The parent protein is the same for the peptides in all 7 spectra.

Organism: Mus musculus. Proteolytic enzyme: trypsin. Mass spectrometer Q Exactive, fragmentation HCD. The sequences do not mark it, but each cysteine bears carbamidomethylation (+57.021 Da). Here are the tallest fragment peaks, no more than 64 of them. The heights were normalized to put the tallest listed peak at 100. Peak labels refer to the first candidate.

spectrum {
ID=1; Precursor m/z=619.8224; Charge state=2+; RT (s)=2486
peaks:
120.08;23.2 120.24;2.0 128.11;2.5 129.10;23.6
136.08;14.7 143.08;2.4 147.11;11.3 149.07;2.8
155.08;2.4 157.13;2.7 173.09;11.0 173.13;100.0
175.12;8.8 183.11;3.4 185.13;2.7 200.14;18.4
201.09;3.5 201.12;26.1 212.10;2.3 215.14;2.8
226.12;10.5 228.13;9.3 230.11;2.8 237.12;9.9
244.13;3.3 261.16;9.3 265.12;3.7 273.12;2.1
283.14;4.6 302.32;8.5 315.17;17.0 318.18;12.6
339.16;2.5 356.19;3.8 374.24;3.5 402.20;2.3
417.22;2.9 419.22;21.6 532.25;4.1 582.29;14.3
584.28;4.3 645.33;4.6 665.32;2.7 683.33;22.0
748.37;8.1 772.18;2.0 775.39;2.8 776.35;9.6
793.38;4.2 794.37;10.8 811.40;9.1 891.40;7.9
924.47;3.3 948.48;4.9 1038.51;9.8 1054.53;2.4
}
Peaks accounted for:
y1-H2O	129.10
immonium Y	136.08
y1	147.11
a2	173.13
b2-H2O	183.11
LN-CO internal	200.14
b2	201.12
QT-H2O internal	212.10
LN internal	228.13
QT internal	230.11
TY-CO internal	237.12
y2-NH3	244.13
y2	261.16
TY internal	265.12
TGN internal	273.12
b3	315.17
y3	318.18
NLQ internal	356.19
y4-NH3	402.20
y4	419.22
y5	582.29
y6-H2O	665.32
y6	683.33
y7-H2O	793.38
y7-NH3	794.37
y7	811.40
y8	924.47
y9	1038.51
Peptide matches:
#1 SLNLQTYTGNK (prob. 0.99)

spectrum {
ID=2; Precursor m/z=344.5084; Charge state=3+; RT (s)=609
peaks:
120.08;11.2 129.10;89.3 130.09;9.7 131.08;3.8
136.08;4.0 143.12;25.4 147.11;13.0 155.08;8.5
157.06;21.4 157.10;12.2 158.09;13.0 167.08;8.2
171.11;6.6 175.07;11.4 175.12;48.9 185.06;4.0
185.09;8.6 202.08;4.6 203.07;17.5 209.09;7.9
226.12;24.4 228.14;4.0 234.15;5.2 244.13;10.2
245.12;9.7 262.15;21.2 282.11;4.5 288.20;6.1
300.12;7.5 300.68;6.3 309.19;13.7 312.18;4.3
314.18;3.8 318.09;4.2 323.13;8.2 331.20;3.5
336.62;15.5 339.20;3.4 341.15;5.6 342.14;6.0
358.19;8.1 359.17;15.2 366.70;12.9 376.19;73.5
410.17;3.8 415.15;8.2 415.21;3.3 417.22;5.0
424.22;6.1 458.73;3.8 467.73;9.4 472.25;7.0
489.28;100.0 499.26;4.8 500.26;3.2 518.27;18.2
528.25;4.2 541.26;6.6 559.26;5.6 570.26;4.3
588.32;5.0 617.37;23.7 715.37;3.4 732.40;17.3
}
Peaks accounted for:
a2	157.10
y1-NH3	158.09
b2-H2O	167.08
SD-CO internal	175.07
y1	175.12
SD-H2O internal	185.06
b2	185.09
NS internal	202.08
SD internal	203.07
LN internal	228.14
DK internal	244.13
y2-NH3	245.12
y2	262.15
b3-H2O	282.11
b3	300.12
y5-NH3++	300.68
y5++	309.19
SDD internal	318.09
y3-H2O	358.19
y3-NH3	359.17
y6++	366.70
y3	376.19
b4	415.15
y7-H2O++	415.21
y7++	424.22
y8-H2O++	458.73
y8++	467.73
y4-NH3	472.25
y4	489.28
y5	617.37
y6-NH3	715.37
y6	732.40
Peptide matches:
#1 PSDDKLNSR (prob. 0.99)

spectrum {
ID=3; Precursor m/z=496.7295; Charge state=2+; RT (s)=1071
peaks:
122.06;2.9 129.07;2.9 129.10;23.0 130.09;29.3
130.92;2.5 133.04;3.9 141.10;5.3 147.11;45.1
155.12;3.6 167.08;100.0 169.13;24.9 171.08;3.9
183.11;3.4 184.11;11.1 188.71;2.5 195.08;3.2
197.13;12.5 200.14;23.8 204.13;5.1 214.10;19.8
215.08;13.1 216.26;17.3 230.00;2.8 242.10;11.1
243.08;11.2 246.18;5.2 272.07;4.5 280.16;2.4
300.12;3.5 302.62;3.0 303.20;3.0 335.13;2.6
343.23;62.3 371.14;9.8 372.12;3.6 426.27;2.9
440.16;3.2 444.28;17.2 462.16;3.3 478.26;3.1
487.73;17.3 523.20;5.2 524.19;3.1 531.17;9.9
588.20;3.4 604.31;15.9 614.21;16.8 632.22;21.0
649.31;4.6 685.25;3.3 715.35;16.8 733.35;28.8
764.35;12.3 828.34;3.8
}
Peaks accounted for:
y1-H2O	129.10
y1-NH3	130.09
immonium C(cam)	133.04
y1	147.11
PV-CO internal	169.13
PV internal	197.13
b2-H2O	242.10
b2-NH3	243.08
y2	246.18
y3	343.23
b3-H2O	371.14
b3-NH3	372.12
y4-H2O	426.27
y4	444.28
p-H2O++	487.73
b4-H2O	531.17
y5	604.31
b5-H2O	632.22
y6-H2O	715.35
y6	733.35
b7-H2O	828.34
Peptide matches:
#1 QMECTPVK (prob. 0.99)

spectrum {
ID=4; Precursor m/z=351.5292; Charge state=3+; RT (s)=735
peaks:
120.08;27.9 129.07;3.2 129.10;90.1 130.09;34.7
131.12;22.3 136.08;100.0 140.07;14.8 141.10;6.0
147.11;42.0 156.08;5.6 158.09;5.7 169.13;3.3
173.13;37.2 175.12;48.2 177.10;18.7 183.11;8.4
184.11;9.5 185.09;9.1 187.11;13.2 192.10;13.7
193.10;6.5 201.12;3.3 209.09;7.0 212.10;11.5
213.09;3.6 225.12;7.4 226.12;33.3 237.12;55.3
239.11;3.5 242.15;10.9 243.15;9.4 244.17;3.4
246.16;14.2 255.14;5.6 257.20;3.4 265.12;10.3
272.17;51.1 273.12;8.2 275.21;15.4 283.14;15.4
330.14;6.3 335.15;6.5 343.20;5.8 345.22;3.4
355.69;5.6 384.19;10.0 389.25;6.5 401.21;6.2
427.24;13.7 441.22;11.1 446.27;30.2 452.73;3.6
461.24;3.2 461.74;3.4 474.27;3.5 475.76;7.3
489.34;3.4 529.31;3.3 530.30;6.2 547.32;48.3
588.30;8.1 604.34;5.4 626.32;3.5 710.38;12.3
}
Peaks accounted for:
y1-H2O	129.10
y1-NH3	130.09
immonium Y	136.08
y1	147.11
b2-NH3	225.12
b2	242.15
y2-H2O	257.20
TGN internal	273.12
y2	275.21
b3	343.20
y6++	355.69
y3	389.25
TGNK internal	401.21
y4	446.27
y8-H2O++	461.24
y8-NH3++	461.74
y5-H2O	529.31
y5-NH3	530.30
y5	547.32
y6	710.38
Peptide matches:
#1 LQTYTGNKK (prob. 0.99)

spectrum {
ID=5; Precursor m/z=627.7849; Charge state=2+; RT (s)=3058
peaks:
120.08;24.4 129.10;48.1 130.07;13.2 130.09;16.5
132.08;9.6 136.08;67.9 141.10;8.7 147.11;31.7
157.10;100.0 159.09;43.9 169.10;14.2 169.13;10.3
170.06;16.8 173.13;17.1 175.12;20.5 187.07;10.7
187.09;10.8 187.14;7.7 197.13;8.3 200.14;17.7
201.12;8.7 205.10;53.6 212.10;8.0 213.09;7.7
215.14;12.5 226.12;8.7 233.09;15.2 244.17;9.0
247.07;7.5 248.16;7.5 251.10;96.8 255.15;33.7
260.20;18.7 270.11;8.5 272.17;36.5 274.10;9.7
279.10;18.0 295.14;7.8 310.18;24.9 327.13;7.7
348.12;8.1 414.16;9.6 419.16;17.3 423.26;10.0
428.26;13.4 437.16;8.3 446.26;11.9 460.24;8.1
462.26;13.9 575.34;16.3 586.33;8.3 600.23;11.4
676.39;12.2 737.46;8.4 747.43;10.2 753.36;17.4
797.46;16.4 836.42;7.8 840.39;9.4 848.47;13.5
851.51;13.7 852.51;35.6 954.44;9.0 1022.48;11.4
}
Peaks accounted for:
y1-H2O	129.10
y1-NH3	130.09
immonium Y	136.08
y1	147.11
a2	205.10
b2	233.09
DAS internal	274.10
y2	310.18
b3	348.12
SYY internal	414.16
b4	419.16
y3	423.26
y4	586.33
y6	836.42
y8	1022.48
Peptide matches:
#1 TMDASYYIYK (prob. 0.90)

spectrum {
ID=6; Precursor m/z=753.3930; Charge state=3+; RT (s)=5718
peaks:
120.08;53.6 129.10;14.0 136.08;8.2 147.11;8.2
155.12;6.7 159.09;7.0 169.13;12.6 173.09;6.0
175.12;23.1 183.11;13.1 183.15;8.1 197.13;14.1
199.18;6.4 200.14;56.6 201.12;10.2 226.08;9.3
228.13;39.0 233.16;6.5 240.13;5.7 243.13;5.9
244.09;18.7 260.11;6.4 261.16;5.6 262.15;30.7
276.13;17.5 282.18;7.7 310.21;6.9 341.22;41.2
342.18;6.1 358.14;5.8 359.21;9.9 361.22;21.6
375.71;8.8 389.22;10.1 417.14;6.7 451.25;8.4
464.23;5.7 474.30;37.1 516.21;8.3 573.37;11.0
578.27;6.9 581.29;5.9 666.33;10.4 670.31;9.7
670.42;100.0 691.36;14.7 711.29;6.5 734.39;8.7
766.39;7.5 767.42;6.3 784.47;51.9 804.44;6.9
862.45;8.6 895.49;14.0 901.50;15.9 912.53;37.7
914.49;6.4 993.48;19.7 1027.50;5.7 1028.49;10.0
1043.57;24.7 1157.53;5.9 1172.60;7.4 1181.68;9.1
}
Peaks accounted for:
immonium F	120.08
PV-CO internal	169.13
y1	175.12
PV internal	197.13
a2	200.14
EN-H2O internal	226.08
b2	228.13
LF-CO internal	233.16
LE internal	243.13
EN internal	244.09
MQ internal	260.11
LF internal	261.16
y2	262.15
FQ internal	276.13
PVL internal	310.21
b3	341.22
ENN internal	358.14
y3	361.22
LFQ internal	389.22
y4	474.30
y5	573.37
y6	670.42
y7	784.47
y8	912.53
y9	1043.57
y10	1172.60
Peptide matches:
#1 NLLFQLENNEMQNPVLVSR (prob. 0.99)

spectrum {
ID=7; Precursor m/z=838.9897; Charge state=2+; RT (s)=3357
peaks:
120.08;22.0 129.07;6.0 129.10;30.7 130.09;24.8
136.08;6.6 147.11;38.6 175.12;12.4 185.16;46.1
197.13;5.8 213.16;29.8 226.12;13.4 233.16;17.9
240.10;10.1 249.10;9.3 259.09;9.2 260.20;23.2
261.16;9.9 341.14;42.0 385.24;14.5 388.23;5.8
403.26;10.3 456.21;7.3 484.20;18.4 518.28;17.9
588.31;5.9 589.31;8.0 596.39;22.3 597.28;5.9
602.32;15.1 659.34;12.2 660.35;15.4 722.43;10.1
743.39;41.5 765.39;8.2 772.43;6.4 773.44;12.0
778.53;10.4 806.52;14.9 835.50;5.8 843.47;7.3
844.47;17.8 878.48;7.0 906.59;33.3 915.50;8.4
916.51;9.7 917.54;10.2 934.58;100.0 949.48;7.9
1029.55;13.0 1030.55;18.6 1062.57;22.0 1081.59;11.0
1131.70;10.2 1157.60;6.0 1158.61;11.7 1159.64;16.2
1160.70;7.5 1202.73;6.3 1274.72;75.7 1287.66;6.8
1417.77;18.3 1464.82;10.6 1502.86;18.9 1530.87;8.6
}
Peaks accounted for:
y1-H2O	129.10
y1-NH3	130.09
y1	147.11
a2	185.16
b2	213.16
QP internal	226.12
DE(me) internal	259.09
y2	260.20
PQD internal	341.14
y3-H2O	385.24
y3	403.26
PQDE(me) internal	484.20
y4	518.28
b5	596.39
PQDE(me)L internal	597.28
y6	743.39
a7	778.53
b7	806.52
a8	906.59
b8	934.58
y9	1081.59
b11	1274.72
b12	1417.77
y12	1464.82
a13	1502.86
b13	1530.87
Peptide matches:
#1 VILNRPLQPQDE(me)LK (prob. 0.90)

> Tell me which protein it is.
Protein-glutamine gamma-glutamyltransferase 4 (Tgm4, Q8BZH1).

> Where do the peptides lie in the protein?
VILNRPLQPQDELK (45-58), NLLFQLENNEMQNPVLVSR (184-202), PSDDKLNSR (445-453), SLNLQTYTGNK (495-505), LQTYTGNKK (498-506), TMDASYYIYK (528-537), QMECTPVK (635-642).

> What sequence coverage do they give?
Coverage 11% (72/670 residues).